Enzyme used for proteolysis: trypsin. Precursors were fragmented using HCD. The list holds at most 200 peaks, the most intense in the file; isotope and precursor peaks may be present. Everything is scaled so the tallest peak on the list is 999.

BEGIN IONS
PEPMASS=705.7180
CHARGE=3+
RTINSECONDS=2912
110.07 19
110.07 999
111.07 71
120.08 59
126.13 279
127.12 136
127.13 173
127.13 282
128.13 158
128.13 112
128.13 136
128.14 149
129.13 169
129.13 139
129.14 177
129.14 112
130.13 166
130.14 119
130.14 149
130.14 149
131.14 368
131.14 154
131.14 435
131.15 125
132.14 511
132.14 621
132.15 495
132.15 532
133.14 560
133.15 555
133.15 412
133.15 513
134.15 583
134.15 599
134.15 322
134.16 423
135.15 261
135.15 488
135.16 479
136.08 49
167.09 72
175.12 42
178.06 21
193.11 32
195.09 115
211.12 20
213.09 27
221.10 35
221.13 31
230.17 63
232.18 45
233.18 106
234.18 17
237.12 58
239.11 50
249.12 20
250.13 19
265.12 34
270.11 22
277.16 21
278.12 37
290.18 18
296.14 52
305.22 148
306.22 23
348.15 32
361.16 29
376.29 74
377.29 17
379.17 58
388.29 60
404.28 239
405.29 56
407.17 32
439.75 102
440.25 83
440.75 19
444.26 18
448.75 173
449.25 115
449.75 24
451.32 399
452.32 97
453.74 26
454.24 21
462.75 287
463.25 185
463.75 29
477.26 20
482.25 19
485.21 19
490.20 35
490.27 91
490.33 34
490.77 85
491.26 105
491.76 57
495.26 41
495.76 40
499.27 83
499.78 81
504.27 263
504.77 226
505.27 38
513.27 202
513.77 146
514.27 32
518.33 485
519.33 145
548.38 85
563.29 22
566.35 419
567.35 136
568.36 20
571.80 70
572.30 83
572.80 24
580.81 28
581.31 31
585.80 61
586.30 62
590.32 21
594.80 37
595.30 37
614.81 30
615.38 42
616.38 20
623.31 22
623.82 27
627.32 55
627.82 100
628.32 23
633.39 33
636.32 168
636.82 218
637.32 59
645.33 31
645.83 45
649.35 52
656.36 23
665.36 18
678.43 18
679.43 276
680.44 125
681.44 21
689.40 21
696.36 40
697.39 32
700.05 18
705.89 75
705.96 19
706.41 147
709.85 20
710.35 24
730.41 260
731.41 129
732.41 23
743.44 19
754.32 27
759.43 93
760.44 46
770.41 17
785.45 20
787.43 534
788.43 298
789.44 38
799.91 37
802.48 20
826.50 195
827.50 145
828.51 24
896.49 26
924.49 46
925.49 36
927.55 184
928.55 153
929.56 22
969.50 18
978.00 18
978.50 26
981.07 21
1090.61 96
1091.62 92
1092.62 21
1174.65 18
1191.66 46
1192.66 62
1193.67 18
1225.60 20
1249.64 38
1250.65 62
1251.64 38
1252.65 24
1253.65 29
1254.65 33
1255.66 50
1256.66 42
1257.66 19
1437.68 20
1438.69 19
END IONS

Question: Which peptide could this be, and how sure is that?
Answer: (+304.21)-VNPN(+0.98)GHTYTFIDK(+304.21)
Confidence in the match: firm

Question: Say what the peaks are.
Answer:
110.07: Imm-H
111.07: Imm-H isotope
120.08: Imm-F
126.13: reporter ion
127.12: reporter ion
127.13: reporter ion
127.13: reporter ion
128.13: reporter ion
128.13: reporter ion
128.13: reporter ion
128.14: reporter ion
129.13: reporter ion
129.13: reporter ion
129.14: reporter ion
129.14: reporter ion
130.13: reporter ion
130.14: reporter ion
130.14: reporter ion
130.14: reporter ion
131.14: reporter ion
131.14: reporter ion
131.14: reporter ion
131.15: reporter ion
132.14: reporter ion
132.14: reporter ion
132.15: reporter ion
132.15: reporter ion
133.14: reporter ion
133.15: reporter ion
133.15: reporter ion
133.15: reporter ion
134.15: reporter ion
134.15: reporter ion
134.15: reporter ion
134.16: reporter ion
135.15: reporter ion
135.15: reporter ion
135.16: reporter ion
136.08: Imm-Y
167.09: int GH-CO
195.09: int GH
211.12: int HT-CO
213.09: int PN(+0.98)
221.10: int HT-H2O
221.13: int TF-CO
237.12: int TY-CO
239.11: int HT
249.12: int TF
265.12: int TY
270.11: int PN(+0.98)G
278.12: int GHT-H2O
296.14: int GHT
305.22: tag ion
306.22: tag ion isotope
376.29: a1
377.29: a1 isotope
404.28: b1
405.29: b1 isotope
407.17: int PN(+0.98)GH
451.32: y1
452.32: y1 isotope
453.74: b6-H2O²⁺
454.24: b6-H2O²⁺ isotope
462.75: b6²⁺
463.25: b6²⁺ isotope
463.75: b6²⁺ 2nd isotope
490.33: a2
504.27: b7-H2O²⁺
504.77: b7-H2O²⁺ isotope
505.27: b7-H2O²⁺ 2nd isotope
513.27: b7²⁺
513.77: b7²⁺ isotope
514.27: b7²⁺ 2nd isotope
518.33: b2
519.33: b2 isotope
566.35: y2
567.35: y2 isotope
568.36: y2 2nd isotope
585.80: b8-H2O²⁺
586.30: b8-H2O²⁺ isotope
594.80: b8²⁺
595.30: b8²⁺ isotope
615.38: b3
616.38: b3 isotope
636.32: b9-H2O²⁺
636.82: b9-H2O²⁺ isotope
637.32: b9-H2O²⁺ 2nd isotope
645.33: b9²⁺
645.83: b9²⁺ isotope
679.43: y3
680.44: y3 isotope
681.44: y3 2nd isotope
700.05: precursor-NH3³⁺
709.85: b10-H2O²⁺
710.35: b10-NH3²⁺
730.41: b4
731.41: b4 isotope
732.41: b4 2nd isotope
759.43: a5
760.44: a5 isotope
770.41: b5-NH3
787.43: b5
788.43: b5 isotope
789.44: b5 2nd isotope
826.50: y4
827.50: y4 isotope
828.51: y4 2nd isotope
896.49: a6
924.49: b6
925.49: b6 isotope
927.55: y5
928.55: y5 isotope
929.56: y5 2nd isotope
1090.61: y6
1091.62: y6 isotope
1092.62: y6 2nd isotope
1191.66: y7
1192.66: y7 isotope
1193.67: y7 2nd isotope

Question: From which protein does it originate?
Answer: Melanoma-associated antigen B2 (MAGEB2, O15479), residues 171 to 183.

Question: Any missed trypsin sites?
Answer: No missed sites.